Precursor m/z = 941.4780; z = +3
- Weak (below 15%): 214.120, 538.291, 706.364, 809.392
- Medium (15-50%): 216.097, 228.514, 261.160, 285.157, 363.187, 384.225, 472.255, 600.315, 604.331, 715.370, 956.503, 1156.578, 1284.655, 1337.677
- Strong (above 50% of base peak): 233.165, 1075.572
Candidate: FLSQPFHVAEQFTNTPGAFVQLKDT - 90%
PTMs: none
Error: +1.6 ppm
Intensity explained: 68%
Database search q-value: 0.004
Organism: Caulobacter vibrioides
Peptide ends: one end was not made by the enzyme
Order taken from the database: F1-L2, S3-V8, A9-E10, F12-T15, P16-V20, Q21-L22, K23-T25
Assigned peaks: 216.097: internal SQ | 233.165: a2+ | 261.160: b2+ | 363.187: y3+ | 472.255: internal PGAFV | 538.291: y10++ | 600.315: internal PGAFVQ | 604.331: y5+ | 956.503: b8+ | 1075.572: y10+ | 1156.578: b10+ | 1284.655: b11+

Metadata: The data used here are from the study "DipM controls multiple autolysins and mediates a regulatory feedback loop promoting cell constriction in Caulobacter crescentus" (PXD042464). Species: Caulobacter vibrioides. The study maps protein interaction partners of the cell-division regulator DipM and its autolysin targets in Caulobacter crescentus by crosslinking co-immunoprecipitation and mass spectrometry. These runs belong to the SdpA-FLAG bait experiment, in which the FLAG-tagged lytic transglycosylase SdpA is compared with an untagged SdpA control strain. Protease: trypsin. Instrument used: Q Exactive Plus. Fragmentation used: HCD.